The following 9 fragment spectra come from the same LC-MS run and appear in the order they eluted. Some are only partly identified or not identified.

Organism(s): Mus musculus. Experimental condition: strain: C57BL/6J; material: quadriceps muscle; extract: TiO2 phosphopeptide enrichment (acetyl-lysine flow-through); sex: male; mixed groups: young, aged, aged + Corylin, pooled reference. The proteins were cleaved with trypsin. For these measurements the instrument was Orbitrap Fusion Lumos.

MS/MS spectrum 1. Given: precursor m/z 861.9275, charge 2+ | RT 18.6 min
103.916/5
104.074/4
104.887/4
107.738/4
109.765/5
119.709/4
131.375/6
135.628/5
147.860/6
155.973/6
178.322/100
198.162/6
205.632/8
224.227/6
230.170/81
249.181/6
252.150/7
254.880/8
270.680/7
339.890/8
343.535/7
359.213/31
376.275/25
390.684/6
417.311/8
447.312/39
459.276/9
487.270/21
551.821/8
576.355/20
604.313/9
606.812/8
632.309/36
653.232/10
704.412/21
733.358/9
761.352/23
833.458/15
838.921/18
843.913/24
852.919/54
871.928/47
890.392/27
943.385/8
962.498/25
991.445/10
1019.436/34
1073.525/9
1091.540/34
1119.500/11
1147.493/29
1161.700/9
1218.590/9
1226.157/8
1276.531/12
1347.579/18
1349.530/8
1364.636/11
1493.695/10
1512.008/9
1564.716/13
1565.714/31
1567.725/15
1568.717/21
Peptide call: [TMT6plex]-EQYE[Dehydrated]EEQEAK[TMT6plex]
Match confidence: 75%
Marked peaks: cleaved tag 230.170, prec-H2O(2+) 852.919, y2 447.312, b6 1019.436, b1 359.213, b7 1147.493, b5 890.392, y1 376.275, y6 962.498, b4 761.352, y4 704.412, b2 487.270, y3 576.355, b9 1347.579, y5 833.458, b8 1276.531, y9 1364.636, y7 1073.525, y8-H2O 1218.590, a2 459.276

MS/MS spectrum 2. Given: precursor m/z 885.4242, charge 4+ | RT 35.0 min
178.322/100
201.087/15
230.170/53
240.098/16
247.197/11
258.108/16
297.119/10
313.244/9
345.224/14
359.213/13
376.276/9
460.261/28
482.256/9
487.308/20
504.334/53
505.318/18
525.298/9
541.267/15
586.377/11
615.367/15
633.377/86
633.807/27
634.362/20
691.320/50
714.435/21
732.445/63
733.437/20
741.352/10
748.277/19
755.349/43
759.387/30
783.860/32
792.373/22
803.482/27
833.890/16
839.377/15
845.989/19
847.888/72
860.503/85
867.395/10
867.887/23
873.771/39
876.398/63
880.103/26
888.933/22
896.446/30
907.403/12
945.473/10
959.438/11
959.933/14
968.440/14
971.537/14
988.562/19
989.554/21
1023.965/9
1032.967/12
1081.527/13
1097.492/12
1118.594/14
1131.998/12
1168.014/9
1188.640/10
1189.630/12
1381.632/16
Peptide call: [TMT6plex]-ETPW[Oxidation]HGQGQDQGQGPSQESAAEQGAVEK[TMT6plex]Q
Match confidence: 70%
Marked peaks: y3 633.377, y6 860.503, b13(2+) 847.888, b14(2+) 876.398, y4 732.445, y2 504.334, cleaved tag 230.170, b10(2+) 691.320, b11(2+) 755.349, b12(2+) 783.860, b5 896.446, b4 759.387, b2 460.261, y5 803.482, b9(2+) 633.807, b14-NH3(2+) 867.887, y4-H2O 714.435, y2-NH3 487.308, y7 988.562, internal QE-H2O 240.098, b10 1381.632, internal QE 258.108, internal AE 201.087, b7(2+) 541.267, b13-NH3(2+) 839.377, y3-H2O 615.367, b16(2+) 968.440, y7-NH3 971.537, b16-NH3(2+) 959.933, b7 1081.527, b1 359.213, b19-NH3(2+) 1131.998, internal VEK[TMT6plex] 586.377, b16-H2O(2+) 959.438, y9 1188.640, b14-H2O(2+) 867.395, b17-NH3(2+) 1023.965

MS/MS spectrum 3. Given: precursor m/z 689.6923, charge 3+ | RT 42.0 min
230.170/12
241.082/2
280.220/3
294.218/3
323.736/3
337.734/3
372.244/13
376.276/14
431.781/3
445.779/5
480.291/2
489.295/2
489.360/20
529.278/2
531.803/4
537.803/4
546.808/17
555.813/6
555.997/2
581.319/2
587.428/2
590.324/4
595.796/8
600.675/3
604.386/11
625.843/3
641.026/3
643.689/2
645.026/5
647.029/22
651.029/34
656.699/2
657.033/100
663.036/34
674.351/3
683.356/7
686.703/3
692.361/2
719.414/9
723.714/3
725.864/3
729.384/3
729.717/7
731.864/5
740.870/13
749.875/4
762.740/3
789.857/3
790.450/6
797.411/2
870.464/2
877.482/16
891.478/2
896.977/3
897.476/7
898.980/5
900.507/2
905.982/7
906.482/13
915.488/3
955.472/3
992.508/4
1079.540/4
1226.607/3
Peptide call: [TMT6plex]-K[TMT6plex]SSFSN[Deamidated]S[Phospho]ADDIK[TMT6plex]
Match confidence: 80%
Marked peaks: prec-H3PO4(3+) 657.033, y2 489.360, b6-H2O(2+) 546.808, y1 376.276, b3-H2O(2+) 372.244, b10-H3PO4(2+) 740.870, cleaved tag 230.170, y3 604.386, y4 719.414, b9-H3PO4(2+) 683.356, b6(2+) 555.813, y5 790.450, b4-H2O(2+) 445.779, b7-H3PO4(2+) 590.324, b2(2+) 337.734, b1(2+) 294.218, b10(2+) 789.857, b8-H3PO4(2+) 625.843, b5-H2O(2+) 489.295, b1 587.428, b11-H3PO4(2+) 797.411

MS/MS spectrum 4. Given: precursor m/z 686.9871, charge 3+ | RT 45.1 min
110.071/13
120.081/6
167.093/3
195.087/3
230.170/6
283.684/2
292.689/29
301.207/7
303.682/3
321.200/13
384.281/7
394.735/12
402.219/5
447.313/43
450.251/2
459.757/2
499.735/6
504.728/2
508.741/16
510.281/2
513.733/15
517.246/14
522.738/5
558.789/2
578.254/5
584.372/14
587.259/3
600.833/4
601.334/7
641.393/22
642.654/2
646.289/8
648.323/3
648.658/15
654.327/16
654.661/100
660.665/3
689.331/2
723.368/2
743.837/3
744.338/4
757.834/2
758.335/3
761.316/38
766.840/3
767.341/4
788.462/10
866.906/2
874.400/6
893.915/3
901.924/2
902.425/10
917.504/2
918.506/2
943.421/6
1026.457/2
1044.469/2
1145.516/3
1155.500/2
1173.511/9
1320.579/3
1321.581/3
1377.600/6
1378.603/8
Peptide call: [TMT6plex]-GDDEDIS[Phospho]TEFGHK[TMT6plex]A
Match confidence: 85%
Other contenders: [TMT6plex]-GDDEDIST[Phospho]EFGHK[TMT6plex]A [15%]
The site of the modification is ambiguous.
Marked peaks (best match): y2 447.313, b5 761.316, y3(2+) 292.689, y4 641.393, prec-H3PO4(3+) 654.327, b3 517.246, y3 584.372, y4(2+) 321.200, imm. H 110.071, y5(2+) 394.735, y5 788.462, b9-H3PO4 1173.511, b4 646.289, b11-H3PO4 isotope 1378.603, cleaved tag 230.170, imm. F 120.081, b6 874.400, b7-H3PO4 943.421, b11-H3PO4 1377.600, b2 402.219, y9-H3PO4(2+) 600.833, b10-H3PO4 isotope 1321.581, internal GH-CO 167.093, b12-H3PO4(2+) isotope 758.335, b10-H3PO4 1320.579, internal GH 195.087, y6 isotope 918.506, b8-H3PO4 1044.469, y6 917.504, y6-H2O(2+) 450.251, b12-H3PO4(2+) 757.834

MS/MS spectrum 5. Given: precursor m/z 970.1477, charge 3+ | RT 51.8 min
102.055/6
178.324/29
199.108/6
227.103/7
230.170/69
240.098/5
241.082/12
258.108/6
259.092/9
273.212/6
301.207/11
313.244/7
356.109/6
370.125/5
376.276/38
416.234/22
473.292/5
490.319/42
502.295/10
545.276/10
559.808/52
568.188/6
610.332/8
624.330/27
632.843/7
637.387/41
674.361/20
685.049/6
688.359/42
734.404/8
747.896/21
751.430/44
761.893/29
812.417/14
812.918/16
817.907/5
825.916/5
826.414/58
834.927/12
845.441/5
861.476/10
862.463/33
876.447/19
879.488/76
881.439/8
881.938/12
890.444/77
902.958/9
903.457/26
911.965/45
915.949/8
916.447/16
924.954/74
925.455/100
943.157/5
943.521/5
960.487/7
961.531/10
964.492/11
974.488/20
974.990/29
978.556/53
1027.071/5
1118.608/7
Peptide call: [TMT6plex]-ADETK[TMT6plex]DEQFEQC[Methylthio]VQNFNK[TMT6plex] at M+2
Match confidence: 99%
Marked peaks: b11(2+) 890.444, y5 879.488, cleaved tag 230.170, b10(2+) 826.414, y6 978.556, b6(2+) 559.808, y4 751.430, y2 490.319, b8(2+) 688.359, y3 637.387, y1 376.276, y5-NH3 862.463, b9(2+) 761.893, b7(2+) 624.330, b2 416.234, b11-NH3(2+) 881.938, b1 301.207, b5(2+) 502.295, y6-NH3 961.531, b3 545.276, y4-NH3 734.404, b11-H2O(2+) 881.439, b6 1118.608, a1 273.212, imm. E 102.055, internal EQ 258.108, b10-NH3(2+) 817.907, y2-NH3 473.292, internal EQ-H2O 240.098

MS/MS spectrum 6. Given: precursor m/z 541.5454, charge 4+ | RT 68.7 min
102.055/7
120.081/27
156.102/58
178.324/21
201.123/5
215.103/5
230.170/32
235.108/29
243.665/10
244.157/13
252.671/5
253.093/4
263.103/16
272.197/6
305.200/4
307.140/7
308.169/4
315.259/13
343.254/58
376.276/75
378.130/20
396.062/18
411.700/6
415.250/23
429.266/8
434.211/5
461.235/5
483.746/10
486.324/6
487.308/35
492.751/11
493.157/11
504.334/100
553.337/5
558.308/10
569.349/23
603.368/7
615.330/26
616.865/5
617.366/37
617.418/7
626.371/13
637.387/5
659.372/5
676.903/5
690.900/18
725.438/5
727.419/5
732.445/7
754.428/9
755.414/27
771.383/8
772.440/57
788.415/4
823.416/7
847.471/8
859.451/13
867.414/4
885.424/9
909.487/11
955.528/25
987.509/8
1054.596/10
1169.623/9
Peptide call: [TMT6plex]-IPEGEK[Lactyl]VDFDDIQK[TMT6plex]
Match confidence: 75%
Marked peaks: y2 504.334, y1 376.276, b1 343.254, y2-NH3 487.308, cleaved tag 230.170, internal DF-CO 235.108, imm. F 120.081, b5 755.414, b6 955.528, b3 569.349, internal DFD 378.130, internal DF 263.103, a1 315.259, y2-NH3(2+) 244.157, b4 626.371, internal DFDD 493.157, b7 1054.596, b8 1169.623, y5 847.471, y3 617.418, y4 732.445, imm. E 102.055, y2-H2O 486.324, internal VD 215.103, a5 727.419, y2(2+) 252.671

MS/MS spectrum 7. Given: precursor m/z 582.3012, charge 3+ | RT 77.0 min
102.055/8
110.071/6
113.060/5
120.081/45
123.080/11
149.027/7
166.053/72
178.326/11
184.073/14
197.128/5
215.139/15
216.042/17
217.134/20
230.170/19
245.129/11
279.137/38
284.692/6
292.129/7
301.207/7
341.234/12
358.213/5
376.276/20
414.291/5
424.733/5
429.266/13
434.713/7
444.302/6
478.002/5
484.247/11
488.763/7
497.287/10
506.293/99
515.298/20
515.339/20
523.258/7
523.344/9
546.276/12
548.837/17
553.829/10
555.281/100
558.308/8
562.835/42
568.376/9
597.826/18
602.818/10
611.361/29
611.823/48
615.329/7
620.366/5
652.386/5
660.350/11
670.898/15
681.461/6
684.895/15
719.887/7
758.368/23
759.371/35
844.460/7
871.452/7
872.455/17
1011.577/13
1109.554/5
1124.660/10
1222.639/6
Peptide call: [TMT6plex]-RLS[Phospho]LSQDLPFLM[Oxidation]
Match confidence: 95%
Marked peaks: b7(2+) 555.281, b7-H3PO4(2+) 506.293, y1 166.053, b8(2+) 611.823, imm. F 120.081, b8-H3PO4(2+) 562.835, y2 279.137, b9-H3PO4(2+) 611.361, internal PF-CO 217.134, cleaved tag 230.170, b10-H3PO4(2+) 684.895, y2-CH4SO 215.139, b7-H3PO4 1011.577, b7-H2O(2+) 546.276, b4-H3PO4(2+) 341.234, b9(2+) 660.350, internal PF 245.129, b8-H3PO4 1124.660, b8-H2O(2+) 602.818, b3-H3PO4 568.376, y1-CH4SO 102.055, b6-H2O(2+) 488.763, y4 523.258, b3-H3PO4(2+) 284.692, b4-H3PO4 681.461, b8 1222.639, b5-H2O(2+) 424.733, b7 1109.554, internal LPF 358.213

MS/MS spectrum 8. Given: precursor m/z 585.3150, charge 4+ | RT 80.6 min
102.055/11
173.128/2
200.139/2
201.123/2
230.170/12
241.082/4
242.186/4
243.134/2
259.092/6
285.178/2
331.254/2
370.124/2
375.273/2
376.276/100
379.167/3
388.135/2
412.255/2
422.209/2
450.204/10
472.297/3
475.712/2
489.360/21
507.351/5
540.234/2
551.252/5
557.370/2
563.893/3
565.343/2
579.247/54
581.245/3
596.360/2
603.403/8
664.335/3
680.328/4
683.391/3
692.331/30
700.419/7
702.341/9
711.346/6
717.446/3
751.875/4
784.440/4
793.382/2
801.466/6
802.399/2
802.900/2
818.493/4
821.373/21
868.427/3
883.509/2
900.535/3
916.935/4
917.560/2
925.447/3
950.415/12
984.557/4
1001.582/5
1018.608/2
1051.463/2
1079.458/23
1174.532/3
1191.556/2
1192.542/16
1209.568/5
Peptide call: C[Methylthio]AELEEELK[TMT6plex]TVTNNLK[TMT6plex]
Match confidence: 90%
Marked peaks: y1 376.276, y2 489.360, cleaved tag 230.170, imm. E 102.055, b10-H2O(2+) 702.341, y3 603.403, y4-NH3 700.419, y5-NH3 801.466, b10(2+) 711.346, y7-NH3 1001.582, y5 818.493, b11-H2O(2+) 751.875, b14-NH3(2+) 916.935, y6-NH3 900.535, b13(2+) 868.427, b14(2+) 925.447, y4 717.446, y7 1018.608, b12-H2O(2+) isotope 802.900, internal EEE 388.135, y6 917.560, b12-H2O(2+) 802.399, internal EEE-H2O 370.124

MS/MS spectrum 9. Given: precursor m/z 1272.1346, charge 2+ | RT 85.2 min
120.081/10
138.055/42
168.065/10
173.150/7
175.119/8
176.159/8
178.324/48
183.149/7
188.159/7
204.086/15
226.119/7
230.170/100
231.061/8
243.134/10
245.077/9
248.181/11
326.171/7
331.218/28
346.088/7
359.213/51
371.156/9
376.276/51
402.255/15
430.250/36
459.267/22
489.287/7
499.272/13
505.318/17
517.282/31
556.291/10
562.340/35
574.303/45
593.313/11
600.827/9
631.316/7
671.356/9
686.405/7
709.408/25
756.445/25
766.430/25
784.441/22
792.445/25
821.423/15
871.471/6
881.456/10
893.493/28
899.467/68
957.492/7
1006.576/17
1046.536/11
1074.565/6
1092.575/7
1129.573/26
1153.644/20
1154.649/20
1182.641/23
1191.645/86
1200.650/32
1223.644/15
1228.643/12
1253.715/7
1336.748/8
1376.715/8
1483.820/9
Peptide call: [TMT6plex]-EASGPIN[Deamidated]FT[Phospho]VFLTM[Oxidation]FGEK[TMT6plex]
Match confidence: 90%
Marked peaks: cleaved tag 230.170, b7 899.467, y1 376.276, b1 359.213, b4 574.303, b2 430.250, y3 562.340, b3 517.282, y6-CH4SO 893.493, a1 331.218, b9-H3PO4 1129.573, y4 709.408, b6-H2O 766.430, y5-CH4SO 792.445, a6 756.445, b6 784.441, y8-CH4SO isotope 1154.649, y8-CH4SO 1153.644, y2 505.318, y7-CH4SO 1006.576, a2 402.255, b3-H2O 499.272, b10-H3PO4 1228.643, b8 1046.536, imm. F 120.081, b7-H2O 881.456, b4-H2O 556.291, b5 671.356, a3 489.287, y6 957.492, internal PIN[Deamidated] 326.171, a7 871.471